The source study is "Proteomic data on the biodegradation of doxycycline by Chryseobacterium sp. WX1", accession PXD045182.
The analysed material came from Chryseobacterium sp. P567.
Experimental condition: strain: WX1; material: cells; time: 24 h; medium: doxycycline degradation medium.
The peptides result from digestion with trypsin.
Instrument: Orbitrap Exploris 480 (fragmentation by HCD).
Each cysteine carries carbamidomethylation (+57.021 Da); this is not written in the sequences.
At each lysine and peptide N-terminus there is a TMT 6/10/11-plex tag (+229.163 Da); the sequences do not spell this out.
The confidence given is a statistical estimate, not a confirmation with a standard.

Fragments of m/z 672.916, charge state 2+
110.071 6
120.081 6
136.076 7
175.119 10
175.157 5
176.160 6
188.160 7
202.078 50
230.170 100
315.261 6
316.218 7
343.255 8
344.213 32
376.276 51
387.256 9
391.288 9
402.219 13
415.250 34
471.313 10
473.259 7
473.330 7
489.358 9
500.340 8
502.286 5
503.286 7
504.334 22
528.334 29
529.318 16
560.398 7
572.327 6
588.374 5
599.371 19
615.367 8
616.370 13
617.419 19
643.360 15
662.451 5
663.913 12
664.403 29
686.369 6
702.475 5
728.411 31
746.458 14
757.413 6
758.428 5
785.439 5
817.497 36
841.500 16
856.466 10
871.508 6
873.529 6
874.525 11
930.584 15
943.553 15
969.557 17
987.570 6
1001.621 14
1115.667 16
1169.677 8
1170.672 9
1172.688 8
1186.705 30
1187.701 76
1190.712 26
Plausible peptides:
* NAIAEIQK - 0.99
Modified residues: only the fixed ones | Elemental formula: C54[13C]8H107N13[15N]2O17 | Monoisotopic mass: 1343.8178 Da | Explained intensity: 50% | Cleavages seen: 7 of 7 | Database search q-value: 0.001 | Source protein: Tetratricopeptide repeat protein (QX233_10645, A0AAJ1R7G4) | Location: 112-119 | Precursor neutral mass: 1343.817 Da | Order not shown by the fragments: none
Assignments: 376.276 = y1+ | 504.334 = y2+ | 617.419 = y3+ | 746.458 = y4+ | 817.497 = y5+ | 930.584 = y6+ | 1001.621 = y7+ | 344.213 = b1+ | 415.250 = b2+ | 528.334 = b3+ | 599.371 = b4+ | 728.411 = b5+ | 841.500 = b6+ | 969.557 = b7+ | 316.218 = a1+ | 387.256 = a2+ | 500.340 = a3+ | 663.913 = prec-H2O++ | 664.403 = prec-NH3++ | 230.170 = cleaved tag